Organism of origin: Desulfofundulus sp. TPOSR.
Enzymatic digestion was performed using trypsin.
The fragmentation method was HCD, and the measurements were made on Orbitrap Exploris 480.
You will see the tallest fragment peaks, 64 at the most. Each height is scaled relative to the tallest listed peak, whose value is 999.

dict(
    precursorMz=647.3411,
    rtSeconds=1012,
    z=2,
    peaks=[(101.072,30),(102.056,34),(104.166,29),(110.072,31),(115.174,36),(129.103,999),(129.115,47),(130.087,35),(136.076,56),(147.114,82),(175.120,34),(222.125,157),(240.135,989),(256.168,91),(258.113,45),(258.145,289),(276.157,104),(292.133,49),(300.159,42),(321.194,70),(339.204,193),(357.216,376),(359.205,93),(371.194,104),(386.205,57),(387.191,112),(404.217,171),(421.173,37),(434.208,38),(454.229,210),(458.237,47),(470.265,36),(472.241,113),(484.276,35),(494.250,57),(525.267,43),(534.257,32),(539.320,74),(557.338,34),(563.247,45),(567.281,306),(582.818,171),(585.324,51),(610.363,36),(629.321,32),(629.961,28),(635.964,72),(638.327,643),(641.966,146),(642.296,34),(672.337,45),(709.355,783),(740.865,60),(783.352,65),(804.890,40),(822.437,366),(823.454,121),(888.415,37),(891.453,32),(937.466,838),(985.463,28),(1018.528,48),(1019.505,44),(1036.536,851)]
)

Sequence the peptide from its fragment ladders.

Neutral precursor mass: 1292.668 Da, from m/z 647.3411 at charge 2+.

y series, C-terminal end first, starting from the mass of water plus a proton (19.018):
y1 147.114: +128.096 = K
y2 276.157: +129.043 = E
y3 404.217: +128.060 = Q
y4 567.281: +163.064 = Y
y5 638.327: +71.046 = A
y6 709.355: +71.028 = A
y7 822.437: +113.082 = L/I
y8 937.466: +115.029 = D
y9 1036.536: +99.070 = V
The whole peptide (MH+) lies 257.14 above the last y ion, matching a gap, perhaps E + K, or R + T

From a start of one proton (1.007), the b ions read from the N-terminal end:
b2 258.145: +257.138 = a gap, perhaps E + K, or R + T
b3 357.216: +99.071 = V
b4 472.241: +115.025 = D
b5 585.324: +113.083 = L/I
b? 1018.528: +433.204 = residues not identified by this step
From: last b ion; to: whole peptide (MH+ - H2O); difference: 257.14 = a gap, perhaps A + W, or E + K, or R + T

That gives <257.138>VDLAAYQEK; these steps do not settle the rest. Each L may be isoleucine.

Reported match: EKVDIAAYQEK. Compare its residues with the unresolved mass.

257.138 Da is EK, whose residues add up to 257.138.
The whole peptide comes to 1292.661 Da, against 1292.668 measured.

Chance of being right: 99%
Fragment annotation: {"y1 +K": 147.114, "y2 +E": 276.157, "y3 +Q": 404.217, "y4 +Y": 567.281, "y5 +A": 638.327, "y6 +A": 709.355, "y7 +I": 822.437, "y8 +D": 937.466, "y9 +V": 1036.536, "y10++ +K": 582.818, "b2 +EK": 258.145, "b3 +V": 357.216, "b4 +D": 472.241, "b5 +I": 585.324, "b9": 1018.528, "y1-H2O": 129.103, "y1-NH3": 130.087, "y3-H2O": 386.205, "y3-NH3": 387.191, "y9-NH3": 1019.505, "b2-H2O": 240.135, "b3-H2O": 339.204, "b4-H2O": 454.229, "a1": 102.056, "internal-IAA": 256.168, "internal-YQ": 292.133, "internal-DIA": 300.159, "internal-DIAA": 371.194, "internal-YQE": 421.173, "internal-AAYQ": 434.208, "Q immonium": 101.072, "Y immonium": 136.076}